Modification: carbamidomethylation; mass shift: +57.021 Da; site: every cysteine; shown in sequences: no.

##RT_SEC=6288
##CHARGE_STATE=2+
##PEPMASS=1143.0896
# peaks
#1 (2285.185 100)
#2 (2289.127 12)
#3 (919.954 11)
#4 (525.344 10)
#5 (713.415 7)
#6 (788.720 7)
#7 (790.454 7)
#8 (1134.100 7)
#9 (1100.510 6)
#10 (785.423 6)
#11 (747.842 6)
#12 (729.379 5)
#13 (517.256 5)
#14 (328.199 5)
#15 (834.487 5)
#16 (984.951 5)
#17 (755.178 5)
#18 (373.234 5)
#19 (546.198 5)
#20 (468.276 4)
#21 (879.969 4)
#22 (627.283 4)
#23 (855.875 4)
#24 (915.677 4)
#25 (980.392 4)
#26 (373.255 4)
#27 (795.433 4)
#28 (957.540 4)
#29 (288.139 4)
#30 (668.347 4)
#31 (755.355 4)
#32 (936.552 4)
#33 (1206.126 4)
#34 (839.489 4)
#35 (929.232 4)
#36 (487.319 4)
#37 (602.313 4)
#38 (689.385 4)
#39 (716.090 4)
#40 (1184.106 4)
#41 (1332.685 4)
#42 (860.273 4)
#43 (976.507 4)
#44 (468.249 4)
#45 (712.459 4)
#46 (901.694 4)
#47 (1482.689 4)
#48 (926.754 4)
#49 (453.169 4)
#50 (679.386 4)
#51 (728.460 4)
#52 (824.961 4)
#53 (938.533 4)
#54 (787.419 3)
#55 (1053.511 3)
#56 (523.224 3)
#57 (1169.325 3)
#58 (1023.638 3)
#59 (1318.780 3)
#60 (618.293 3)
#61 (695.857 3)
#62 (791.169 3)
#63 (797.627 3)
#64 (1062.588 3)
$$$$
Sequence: LGQLLTSEISLETDGFIGYTK - toss-up, 60%
Observed mass: 2284.165 Da
Peak assignments: 2285.185 is p+, 525.344 is b5+, 713.415 is b7+, 1134.100 is p-H2O++, 785.423 is y7+, 468.249 is y4+, 938.533 is b9-NH3+

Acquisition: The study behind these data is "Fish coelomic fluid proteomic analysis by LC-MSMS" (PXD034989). Proteolysis was carried out with trypsin. What were the spectra measured on? timsTOF Pro.